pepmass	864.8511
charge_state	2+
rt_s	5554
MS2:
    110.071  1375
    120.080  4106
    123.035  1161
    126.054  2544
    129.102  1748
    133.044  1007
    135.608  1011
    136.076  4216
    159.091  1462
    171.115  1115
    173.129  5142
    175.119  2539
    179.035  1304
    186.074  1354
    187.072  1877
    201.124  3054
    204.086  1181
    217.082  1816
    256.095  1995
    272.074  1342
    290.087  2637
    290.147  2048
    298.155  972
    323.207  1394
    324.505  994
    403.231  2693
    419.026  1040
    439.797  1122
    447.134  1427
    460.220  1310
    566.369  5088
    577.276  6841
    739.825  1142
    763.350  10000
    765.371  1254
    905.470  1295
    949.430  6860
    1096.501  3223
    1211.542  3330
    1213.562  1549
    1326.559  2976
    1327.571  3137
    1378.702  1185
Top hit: GESEDDFWWC[Propionamide]IDR, 90%
Chemical formula: C76H101N19O26S; Theoretical neutral mass: 1727.6886 Da; Matched intensity: 54%; Order not fixed by the main ion series: G1-E2, S3-E4
What each peak is: [(175.119, "y1"), (290.147, "y2"), (403.231, "y3"), (577.276, "y4"), (763.350, "y5"), (949.430, "y6"), (1096.501, "y7"), (1211.542, "y8"), (1326.559, "y9"), (187.072, "b2"), (256.095, "b3-H2O"), (217.082, "internal-ES"), (447.134, "internal-SEDD"), (120.080, "imm. F"), (159.091, "imm. W"), (1327.571, "y9 isotope")]

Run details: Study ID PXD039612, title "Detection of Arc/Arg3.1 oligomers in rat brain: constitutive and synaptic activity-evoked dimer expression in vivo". Origin (species): Rattus norvegicus. Cleaved with trypsin. MS2 spectra: HCD, acquired on Orbitrap Exploris 480.